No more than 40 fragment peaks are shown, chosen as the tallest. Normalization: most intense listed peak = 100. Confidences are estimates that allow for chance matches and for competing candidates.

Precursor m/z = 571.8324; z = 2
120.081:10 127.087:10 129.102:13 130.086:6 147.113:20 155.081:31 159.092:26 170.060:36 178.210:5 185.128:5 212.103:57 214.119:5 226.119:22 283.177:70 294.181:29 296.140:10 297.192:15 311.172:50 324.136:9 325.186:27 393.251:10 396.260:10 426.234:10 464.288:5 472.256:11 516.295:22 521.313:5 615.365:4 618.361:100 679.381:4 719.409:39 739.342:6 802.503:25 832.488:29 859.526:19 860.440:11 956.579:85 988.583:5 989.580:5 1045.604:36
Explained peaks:
y1 +K 147.11
y2 +F 294.18
y3 +V 393.25
y4 +A 464.29
y5 +G 521.31
y6 +P 618.36
y7 +T 719.41
y8 +L 832.49
y10 +GV 988.58
y11 +G 1045.60
b2 +PG 155.08
b3 +G 212.10
b4 +V 311.17
b8 679.38
y1-H2O 129.10
y1-NH3 130.09
a2 127.09
a4 283.18
int(GGV) 214.12
int(PGA) 226.12
int(PGAV) 325.19
int(PGAVF) 472.26
immonium F 120.08
y10 iso1 989.58
Candidate peptides:
- PGGVLTPGAVFK	secure, 99%
Calculated mass: 1141.6495 Da
Explained intensity: 67%
Backbone bonds with an ion: 11 of 11
Protein: Saccharopine dehydrogenase-like oxidoreductase (LOC113496382, A0A7E5VSQ4)
Residues: 390-401
Peptide ends: one end was not made by the enzyme

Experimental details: The study covers Spodoptera frugiperda and Trichoplusia ni. Proteolysis: trypsin. These are deconvoluted peaks, so an ion of higher charge, the precursor included, can appear at its 1+ m/z.